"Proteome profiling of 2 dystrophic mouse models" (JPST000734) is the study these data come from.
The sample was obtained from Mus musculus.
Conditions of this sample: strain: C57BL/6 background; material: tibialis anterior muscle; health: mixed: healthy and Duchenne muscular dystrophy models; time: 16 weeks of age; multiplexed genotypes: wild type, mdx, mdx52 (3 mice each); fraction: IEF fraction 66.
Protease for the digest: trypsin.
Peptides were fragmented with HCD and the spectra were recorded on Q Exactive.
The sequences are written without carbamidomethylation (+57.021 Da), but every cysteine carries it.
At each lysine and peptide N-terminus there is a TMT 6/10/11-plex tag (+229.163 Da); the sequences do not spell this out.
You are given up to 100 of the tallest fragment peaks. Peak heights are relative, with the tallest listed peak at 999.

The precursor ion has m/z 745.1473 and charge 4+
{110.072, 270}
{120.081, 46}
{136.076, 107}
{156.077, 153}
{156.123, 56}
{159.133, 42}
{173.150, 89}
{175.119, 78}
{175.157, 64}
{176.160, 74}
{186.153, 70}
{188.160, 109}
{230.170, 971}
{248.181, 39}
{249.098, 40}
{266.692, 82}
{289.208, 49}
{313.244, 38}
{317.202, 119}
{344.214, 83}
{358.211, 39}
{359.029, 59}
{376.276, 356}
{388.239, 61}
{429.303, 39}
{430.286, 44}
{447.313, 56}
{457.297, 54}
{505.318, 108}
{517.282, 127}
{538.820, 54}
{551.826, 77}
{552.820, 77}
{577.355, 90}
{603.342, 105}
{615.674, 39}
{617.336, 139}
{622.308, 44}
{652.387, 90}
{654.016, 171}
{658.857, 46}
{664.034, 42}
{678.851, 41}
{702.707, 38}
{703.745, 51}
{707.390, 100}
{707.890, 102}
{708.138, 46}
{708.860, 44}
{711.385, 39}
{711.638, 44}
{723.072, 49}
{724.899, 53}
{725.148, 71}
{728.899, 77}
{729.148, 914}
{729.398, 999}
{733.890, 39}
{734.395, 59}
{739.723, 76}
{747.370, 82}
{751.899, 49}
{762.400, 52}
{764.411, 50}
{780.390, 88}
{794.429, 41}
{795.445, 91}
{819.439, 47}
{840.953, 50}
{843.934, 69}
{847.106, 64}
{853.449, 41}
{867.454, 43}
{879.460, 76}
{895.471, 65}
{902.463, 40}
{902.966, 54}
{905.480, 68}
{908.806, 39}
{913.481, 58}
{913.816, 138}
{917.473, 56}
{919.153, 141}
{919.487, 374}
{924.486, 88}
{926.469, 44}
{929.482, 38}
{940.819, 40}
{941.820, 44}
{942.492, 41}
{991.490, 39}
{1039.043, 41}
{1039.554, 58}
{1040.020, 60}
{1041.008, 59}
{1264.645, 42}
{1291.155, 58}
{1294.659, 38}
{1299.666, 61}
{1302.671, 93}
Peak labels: 729.398 p-CH4SO++++ isotope | 230.170 intact tag | 729.148 p-CH4SO++++ | 376.276 y1 | 617.336 b7++ | 517.282 b3 | 317.202 b1 | 505.318 y2 | 795.445 y4 | 652.387 y3 | 924.486 y5 | 747.370 b5 | 552.820 b6++ | 388.239 b2 | 289.208 a1 | 120.081 immonium F
Candidate sequences: {"SAETEKEMANM[Oxidation]KEE[Methyl]FEK": "speculative", "SAETEKEM[Oxidation]ANMKEE[Methyl]FEK": "speculative"}
Localization is not certain.
Measured neutral mass: 2976.560 Da